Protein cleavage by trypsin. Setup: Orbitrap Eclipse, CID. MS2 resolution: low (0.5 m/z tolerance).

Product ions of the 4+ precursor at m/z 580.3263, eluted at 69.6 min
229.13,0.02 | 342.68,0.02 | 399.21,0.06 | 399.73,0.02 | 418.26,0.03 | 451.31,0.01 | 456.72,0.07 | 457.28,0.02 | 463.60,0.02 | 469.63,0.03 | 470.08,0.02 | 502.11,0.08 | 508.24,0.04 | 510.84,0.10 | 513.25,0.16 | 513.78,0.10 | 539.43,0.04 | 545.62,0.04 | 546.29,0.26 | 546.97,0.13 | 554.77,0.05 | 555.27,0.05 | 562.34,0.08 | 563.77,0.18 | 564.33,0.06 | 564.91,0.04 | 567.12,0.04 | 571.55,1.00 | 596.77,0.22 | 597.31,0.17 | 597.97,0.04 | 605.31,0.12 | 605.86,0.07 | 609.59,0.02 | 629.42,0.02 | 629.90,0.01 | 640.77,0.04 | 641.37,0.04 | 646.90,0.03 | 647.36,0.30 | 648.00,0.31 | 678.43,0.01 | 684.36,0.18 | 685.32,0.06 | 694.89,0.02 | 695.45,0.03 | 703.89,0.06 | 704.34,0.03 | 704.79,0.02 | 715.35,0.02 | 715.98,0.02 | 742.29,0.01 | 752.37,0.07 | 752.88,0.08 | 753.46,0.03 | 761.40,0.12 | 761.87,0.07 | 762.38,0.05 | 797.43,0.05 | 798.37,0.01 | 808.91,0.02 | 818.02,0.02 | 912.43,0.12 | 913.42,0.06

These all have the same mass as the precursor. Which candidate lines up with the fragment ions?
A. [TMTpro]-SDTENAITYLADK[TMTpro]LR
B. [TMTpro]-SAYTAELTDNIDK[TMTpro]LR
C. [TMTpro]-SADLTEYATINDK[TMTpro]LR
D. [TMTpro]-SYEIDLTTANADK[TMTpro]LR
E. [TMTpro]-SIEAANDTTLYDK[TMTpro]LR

Answer: D ([TMTpro]-SYEIDLTTANADK[TMTpro]LR). In terms of matched b and y ions, the counts are 1 for A, 5 for B, 2 for C, 15 for D and 4 for E.

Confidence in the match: 0.99
Fragment assignments:
mz,ion
510.84,y(6)^2
513.25,b(6)^2
546.29,y(7)^2
555.27,b(2)
563.77,b(7)^2
596.77,y(8)^2
605.31,b(8)-H2O^2
647.36,y(9)^2
684.36,b(3)
685.32,b(3) M+1
703.89,y(10)^2
761.40,y(11)^2
797.43,b(4)
798.37,b(4) M+1
912.43,b(5)
913.42,b(5) M+1